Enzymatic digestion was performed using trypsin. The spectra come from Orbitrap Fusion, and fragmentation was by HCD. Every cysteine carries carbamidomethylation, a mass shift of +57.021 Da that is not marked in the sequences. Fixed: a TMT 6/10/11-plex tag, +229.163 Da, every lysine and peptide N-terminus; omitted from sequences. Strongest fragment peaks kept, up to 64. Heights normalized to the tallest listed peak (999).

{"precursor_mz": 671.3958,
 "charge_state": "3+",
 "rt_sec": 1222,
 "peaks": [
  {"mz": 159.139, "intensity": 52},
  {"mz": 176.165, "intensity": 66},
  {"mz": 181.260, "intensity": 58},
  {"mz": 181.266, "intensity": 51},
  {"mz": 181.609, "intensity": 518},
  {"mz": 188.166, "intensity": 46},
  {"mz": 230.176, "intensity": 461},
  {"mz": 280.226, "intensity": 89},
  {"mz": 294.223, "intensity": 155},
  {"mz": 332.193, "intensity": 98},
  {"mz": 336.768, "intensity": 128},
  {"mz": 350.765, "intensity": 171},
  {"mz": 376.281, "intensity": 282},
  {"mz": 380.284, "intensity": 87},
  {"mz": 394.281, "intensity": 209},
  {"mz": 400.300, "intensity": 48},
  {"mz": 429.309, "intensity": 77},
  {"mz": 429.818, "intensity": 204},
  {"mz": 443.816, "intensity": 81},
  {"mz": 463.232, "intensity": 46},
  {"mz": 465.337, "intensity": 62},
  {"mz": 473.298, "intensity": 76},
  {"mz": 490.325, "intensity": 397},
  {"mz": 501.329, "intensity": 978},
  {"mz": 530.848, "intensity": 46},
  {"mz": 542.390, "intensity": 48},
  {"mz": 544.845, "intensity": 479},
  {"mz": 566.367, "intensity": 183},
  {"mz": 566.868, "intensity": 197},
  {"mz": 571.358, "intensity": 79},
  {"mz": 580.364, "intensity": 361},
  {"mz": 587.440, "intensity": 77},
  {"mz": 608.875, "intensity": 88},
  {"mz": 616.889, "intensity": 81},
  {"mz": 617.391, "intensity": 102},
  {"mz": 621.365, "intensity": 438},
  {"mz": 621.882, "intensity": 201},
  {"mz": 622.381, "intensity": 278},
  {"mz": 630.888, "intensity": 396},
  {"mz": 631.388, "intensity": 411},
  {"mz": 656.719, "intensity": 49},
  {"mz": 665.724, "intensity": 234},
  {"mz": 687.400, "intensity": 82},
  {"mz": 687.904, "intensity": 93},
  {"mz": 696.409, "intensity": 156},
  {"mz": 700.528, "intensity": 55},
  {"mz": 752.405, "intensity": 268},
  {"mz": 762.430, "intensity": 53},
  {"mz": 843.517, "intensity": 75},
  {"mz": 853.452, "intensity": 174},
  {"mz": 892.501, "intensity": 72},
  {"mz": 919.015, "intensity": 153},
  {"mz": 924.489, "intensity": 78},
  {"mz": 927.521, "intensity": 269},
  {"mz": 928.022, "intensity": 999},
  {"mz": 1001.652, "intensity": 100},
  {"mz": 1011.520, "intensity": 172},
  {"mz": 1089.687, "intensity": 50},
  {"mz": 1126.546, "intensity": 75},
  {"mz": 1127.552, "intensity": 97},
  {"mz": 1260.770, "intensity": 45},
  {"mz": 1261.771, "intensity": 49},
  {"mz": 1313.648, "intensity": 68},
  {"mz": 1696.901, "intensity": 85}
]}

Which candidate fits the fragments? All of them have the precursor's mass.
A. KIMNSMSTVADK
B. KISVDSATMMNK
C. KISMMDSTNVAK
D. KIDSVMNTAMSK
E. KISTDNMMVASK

B fits best.

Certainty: 99%
Fragment assignments: 376.28 y1, 490.33 y2, 621.37 y3, 752.41 y4, 853.45 y5, 924.49 y6, 1011.52 y7, 1126.55 y8, 587.44 b1, 294.22 b1(2+), 700.53 b2, 350.77 b2(2+), 394.28 b3(2+), 443.82 b4(2+), 1001.65 b5, 501.33 b5(2+), 544.85 b6(2+), 580.36 b7(2+), 1260.77 b8, 630.89 b8(2+), 696.41 b9(2+), 473.30 y2-NH3, 571.36 b7-H2O(2+), 621.88 b8-H2O(2+), 622.38 b8-NH3(2+), 687.40 b9-H2O(2+), 687.90 b9-NH3(2+), 665.72 precursor-NH3(3+), 631.39 b8(2+) iso1, 1127.55 y8 iso1, 1261.77 b8 iso1